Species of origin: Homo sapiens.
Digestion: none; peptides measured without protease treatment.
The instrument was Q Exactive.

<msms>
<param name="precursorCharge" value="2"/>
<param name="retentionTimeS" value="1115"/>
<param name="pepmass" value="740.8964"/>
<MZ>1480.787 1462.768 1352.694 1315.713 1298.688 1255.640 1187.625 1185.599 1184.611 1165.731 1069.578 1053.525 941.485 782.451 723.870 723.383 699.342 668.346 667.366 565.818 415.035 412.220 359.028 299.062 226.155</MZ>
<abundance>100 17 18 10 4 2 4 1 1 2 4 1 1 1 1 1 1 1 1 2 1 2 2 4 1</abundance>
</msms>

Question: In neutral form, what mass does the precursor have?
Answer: Taking the proton mass 1.00728 off the m/z and then multiplying by 2 gives 1479.778 Da.

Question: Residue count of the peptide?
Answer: It has 13 residues.

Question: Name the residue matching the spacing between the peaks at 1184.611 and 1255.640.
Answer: The residue matching the gap of 71.029 is alanine (A), residue mass 71.037.

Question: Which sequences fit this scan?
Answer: KPADKNKGKYGQF
Reliability: confident

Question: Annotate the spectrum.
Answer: 699.342 [y6], 941.485 [y8], 1069.578 [y9], 1184.611 [y10], 1255.640 [y11], 1352.694 [y12], 226.155 [b2], 412.220 [b4], 782.451 [b7], 565.818 [b10²⁺], 1315.713 [b12], 668.346 [y12-NH3²⁺], 1298.688 [b12-NH3], 1480.787 [parent]

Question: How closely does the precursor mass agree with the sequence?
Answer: From the calculated m/z, 740.8990, an error of -3.5 ppm follows.

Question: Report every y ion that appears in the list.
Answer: y6, y8, y9, y10, y11 and y12.